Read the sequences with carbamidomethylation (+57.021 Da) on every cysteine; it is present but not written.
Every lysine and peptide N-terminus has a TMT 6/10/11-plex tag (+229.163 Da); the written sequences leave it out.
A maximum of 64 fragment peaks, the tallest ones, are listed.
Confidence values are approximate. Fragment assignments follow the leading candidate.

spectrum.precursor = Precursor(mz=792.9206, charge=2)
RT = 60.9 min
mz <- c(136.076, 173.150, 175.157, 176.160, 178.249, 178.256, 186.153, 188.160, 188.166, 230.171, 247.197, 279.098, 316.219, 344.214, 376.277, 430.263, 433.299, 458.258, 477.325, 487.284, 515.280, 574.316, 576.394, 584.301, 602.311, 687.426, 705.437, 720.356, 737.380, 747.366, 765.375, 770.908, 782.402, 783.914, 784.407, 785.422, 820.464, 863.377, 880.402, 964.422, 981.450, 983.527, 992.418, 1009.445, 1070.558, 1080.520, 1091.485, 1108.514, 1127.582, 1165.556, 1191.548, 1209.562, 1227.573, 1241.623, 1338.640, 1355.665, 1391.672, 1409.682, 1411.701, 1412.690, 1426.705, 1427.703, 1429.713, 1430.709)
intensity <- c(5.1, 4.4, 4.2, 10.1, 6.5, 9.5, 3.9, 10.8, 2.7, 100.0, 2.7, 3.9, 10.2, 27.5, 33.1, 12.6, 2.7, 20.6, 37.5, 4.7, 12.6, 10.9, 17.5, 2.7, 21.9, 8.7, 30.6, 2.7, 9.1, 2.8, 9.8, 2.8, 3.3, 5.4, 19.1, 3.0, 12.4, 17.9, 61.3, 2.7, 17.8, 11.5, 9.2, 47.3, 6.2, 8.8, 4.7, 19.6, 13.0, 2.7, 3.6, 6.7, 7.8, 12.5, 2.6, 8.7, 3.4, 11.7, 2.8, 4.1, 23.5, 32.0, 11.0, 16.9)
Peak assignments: 230.171 [tag ion], 880.402 [b6], 1009.445 [b7], 477.325 [y2], 376.277 [y1], 705.437 [y4], 344.214 [b1], 602.311 [b4], 458.258 [b2], 1108.514 [b8], 784.407 [precursor-NH3^2], 863.377 [b6-NH3], 981.450 [a7], 576.394 [y3], 1127.582 [y8], 430.263 [a2], 515.280 [b3], 1241.623 [y9], 820.464 [y5], 983.527 [y6], 574.316 [a4], 316.219 [a1], 765.375 [b5], 992.418 [b7-NH3], 737.380 [a5], 1080.520 [a8], 687.426 [y4-H2O], 1209.562 [b9], 1070.558 [y7], 783.914 [precursor-H2O^2], 136.076 [imm. Y], 1091.485 [b8-NH3], 487.284 [a3], 279.098 [int. YD], 1191.548 [b9-H2O], 747.366 [b5-H2O], 584.301 [b4-H2O]
Best hit: NNGSYDEVTK (0.99)
Modifications: only the fixed ones | Elemental formula: C62[13C]8H111N15[15N]2O24 | Theoretical neutral mass: 1583.8197 Da | Precursor mass error: +4.4 ppm | Bond coverage: 9 of 9 | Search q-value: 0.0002 | Source protein: Iron-containing alcohol dehydrogenase (Dhaf_0588, B8FV08) | Neutral mass: 1583.827 Da | Residues the ladder does not order: none

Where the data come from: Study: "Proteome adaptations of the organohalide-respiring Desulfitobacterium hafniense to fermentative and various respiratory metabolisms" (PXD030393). The sample under study is from Desulfitobacterium hafniense DCB-2. The sample: strain: DCB-2; material: cells; extract: OFF-Gel peptide fraction; fraction: 02. Protease for the digest: trypsin. MS instrument: Orbitrap Fusion Lumos | fragmentation: HCD.